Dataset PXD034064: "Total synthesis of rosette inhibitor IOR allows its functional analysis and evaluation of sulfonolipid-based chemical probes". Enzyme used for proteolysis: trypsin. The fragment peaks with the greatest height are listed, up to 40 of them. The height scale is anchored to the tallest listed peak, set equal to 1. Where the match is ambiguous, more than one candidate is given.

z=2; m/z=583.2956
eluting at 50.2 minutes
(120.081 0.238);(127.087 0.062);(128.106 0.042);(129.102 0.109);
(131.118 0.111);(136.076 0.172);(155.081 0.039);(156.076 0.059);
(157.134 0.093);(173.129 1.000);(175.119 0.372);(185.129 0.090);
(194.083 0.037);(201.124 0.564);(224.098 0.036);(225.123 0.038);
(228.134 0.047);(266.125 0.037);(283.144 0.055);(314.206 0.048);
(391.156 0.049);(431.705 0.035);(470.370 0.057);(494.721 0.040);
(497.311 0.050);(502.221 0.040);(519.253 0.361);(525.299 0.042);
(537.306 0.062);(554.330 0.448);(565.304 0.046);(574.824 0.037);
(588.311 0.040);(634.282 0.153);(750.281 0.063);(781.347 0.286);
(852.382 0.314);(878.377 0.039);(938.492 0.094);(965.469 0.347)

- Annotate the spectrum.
  175.119 [y1 +R], 519.253 [y4 +TQD], 634.282 [y5 +D], 781.347 [y6 +F], 852.382 [y7 +A], 965.469 [y8 +I], 201.124 [b2 +TV], 314.206 [b3 +I], 502.221 [y4-NH3], 173.129 [a2], 157.134 [internal IA-CO], 185.129 [internal IA], 120.081 [imm F]

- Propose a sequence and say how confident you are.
  TVIAFDTQDR
Chance of being right: 0.99
Alternative assignments: none in contention

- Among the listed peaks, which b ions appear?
  b2 and b3.

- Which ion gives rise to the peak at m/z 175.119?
  The peak at m/z 175.119 belongs to y1, i.e. the last residue (R), charge 1+.